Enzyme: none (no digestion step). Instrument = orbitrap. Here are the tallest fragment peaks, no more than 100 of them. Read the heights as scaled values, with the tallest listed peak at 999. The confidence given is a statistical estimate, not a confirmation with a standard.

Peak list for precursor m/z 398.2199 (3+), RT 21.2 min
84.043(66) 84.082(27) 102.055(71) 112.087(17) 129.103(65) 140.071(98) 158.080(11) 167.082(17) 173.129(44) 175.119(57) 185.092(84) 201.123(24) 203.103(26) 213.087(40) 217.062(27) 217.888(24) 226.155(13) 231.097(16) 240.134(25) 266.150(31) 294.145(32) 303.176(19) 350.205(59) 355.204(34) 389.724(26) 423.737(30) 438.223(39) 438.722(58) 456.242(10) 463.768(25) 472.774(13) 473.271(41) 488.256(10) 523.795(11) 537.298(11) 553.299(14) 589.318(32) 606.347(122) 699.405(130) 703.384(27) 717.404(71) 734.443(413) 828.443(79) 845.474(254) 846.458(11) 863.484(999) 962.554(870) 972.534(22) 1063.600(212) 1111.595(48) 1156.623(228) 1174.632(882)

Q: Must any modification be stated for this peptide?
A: No, none to report.

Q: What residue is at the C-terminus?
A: Arginine, i.e. R.

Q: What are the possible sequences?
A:
* ETVEKFRQR (0.99)

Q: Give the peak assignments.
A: 175.119 (y1+) | 303.176 (y2+) | 606.347 (y4+) | 734.443 (y5+) | 863.484 (y6+) | 962.554 (y7+) | 1063.600 (y8+) | 355.204 (y8+++) | 231.097 (b2+) | 589.318 (y4-NH3+) | 845.474 (y6-H2O+) | 846.458 (y6-NH3+) | 423.737 (y6-NH3++) | 472.774 (y7-H2O++) | 473.271 (y7-NH3++) | 523.795 (y8-NH3++) | 213.087 (b2-H2O+) | 102.055 (a1+) | 203.103 (a2+) | 173.129 (int(TV-CO)) | 201.123 (int(TV)) | 84.043 (E-H2O immonium) | 84.082 (K-NH3 immonium) | 112.087 (R-NH3 immonium)